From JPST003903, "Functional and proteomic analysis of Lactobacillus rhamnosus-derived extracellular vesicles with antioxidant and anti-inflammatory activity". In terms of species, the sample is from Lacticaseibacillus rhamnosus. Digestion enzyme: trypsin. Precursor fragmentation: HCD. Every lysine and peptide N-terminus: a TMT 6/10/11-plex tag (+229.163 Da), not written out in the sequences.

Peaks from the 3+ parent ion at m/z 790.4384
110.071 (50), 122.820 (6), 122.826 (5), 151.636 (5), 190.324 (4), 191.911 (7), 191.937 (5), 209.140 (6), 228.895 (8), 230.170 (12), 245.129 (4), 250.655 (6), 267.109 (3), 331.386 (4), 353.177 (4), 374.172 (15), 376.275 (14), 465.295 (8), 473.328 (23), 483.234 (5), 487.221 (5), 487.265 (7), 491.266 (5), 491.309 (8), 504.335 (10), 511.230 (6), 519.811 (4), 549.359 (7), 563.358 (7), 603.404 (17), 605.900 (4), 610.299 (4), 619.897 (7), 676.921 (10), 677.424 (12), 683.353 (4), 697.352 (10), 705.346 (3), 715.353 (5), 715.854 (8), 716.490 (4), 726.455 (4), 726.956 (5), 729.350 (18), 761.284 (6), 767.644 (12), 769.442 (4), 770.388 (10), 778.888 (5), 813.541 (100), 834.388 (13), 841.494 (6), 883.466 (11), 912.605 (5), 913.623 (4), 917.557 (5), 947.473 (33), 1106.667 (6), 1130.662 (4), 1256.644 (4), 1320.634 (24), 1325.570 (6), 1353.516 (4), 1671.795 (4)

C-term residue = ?
That is lysine (K).

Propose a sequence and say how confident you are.
GDM(ox)GVEIPFEHVPIVQK - confident

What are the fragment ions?
110.071 [imm H]; 230.170 [intact tag]; 245.129 [int PF]; 267.109 [int EH]; 374.172 [int PFE]; 376.275 [y1]; 504.335 [y2]; 511.230 [int PFEH]; 603.404 [y3]; 610.299 [int PFEHV]; 705.346 [b5]; 716.490 [y4]; 729.350 [b11++]; 770.388 [b6-CH4SO]; 778.888 [b12++]; 813.541 [y5]; 834.388 [b6]; 912.605 [y6]; 947.473 [b7]; 1256.644 [b10-CH4SO]; 1320.634 [b10]

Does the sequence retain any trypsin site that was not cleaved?
None were missed.

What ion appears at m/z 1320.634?
The identity of the m/z 1320.634 peak is b10: the first 10 residues (GDMGVEIPFE), charge 1+.

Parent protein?
Pyruvate kinase (pyk, A0A7Y7UHL5), residues 248 to 264.